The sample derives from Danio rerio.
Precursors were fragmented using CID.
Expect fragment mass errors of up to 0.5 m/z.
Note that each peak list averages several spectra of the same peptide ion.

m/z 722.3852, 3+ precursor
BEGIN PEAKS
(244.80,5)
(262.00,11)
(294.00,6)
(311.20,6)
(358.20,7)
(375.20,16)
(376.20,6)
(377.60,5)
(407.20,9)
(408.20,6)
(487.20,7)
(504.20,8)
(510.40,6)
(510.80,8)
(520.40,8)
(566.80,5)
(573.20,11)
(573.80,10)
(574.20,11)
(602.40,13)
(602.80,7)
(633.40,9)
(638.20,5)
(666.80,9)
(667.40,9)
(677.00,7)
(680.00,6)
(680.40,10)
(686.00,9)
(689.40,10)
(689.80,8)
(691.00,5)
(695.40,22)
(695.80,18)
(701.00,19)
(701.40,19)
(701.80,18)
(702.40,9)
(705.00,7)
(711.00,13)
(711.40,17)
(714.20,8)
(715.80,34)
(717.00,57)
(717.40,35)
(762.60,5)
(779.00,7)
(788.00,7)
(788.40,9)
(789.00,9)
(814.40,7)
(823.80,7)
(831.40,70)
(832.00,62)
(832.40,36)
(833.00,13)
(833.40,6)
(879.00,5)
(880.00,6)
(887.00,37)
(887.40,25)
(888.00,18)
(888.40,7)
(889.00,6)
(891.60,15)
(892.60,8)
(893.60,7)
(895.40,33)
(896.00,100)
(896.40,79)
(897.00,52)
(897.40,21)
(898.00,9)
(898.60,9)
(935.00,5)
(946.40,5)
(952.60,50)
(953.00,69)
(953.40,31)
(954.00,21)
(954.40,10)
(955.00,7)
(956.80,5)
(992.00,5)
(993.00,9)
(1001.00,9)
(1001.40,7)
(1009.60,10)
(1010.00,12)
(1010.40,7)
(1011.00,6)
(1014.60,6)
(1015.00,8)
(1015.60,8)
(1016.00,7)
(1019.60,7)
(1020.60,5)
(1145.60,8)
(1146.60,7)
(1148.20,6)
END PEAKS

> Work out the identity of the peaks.
b2: 262.00
b3-NH3: 358.20
b3: 375.20
b3 13C: 376.20
y3: 407.20
b4-NH3: 487.20
b4: 504.20
y4: 520.40
b5-H2O: 573.20
b10^2: 573.80
y10^2: 602.40
y5: 633.40
y11^2: 666.80
y6: 762.60
y13^2: 788.40
y14^2: 831.40
b15^2: 880.00
y7: 891.60
y7 13C: 892.60
y15^2: 896.00
y16^2: 953.00
y17^2: 1009.60
y8: 1019.60
y8 13C: 1020.60

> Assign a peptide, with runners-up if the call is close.
M[Oxidation]NLESEIEALKEELIFLK
Posterior probability: 99%
Close rivals: -

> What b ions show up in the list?
b2, b3, b4, b10 and b15.

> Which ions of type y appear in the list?
y3, y4, y5, y6, y7, y8, y10, y11, y13, y14, y15, y16 and y17.

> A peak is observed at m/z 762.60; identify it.
mz=762.60; ion=y6; description=the last 6 residues (ELIFLK), charge 1+

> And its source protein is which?
Keratin, type I cytoskeletal 18 (krt18, Q7ZTS4), residues 201 to 218.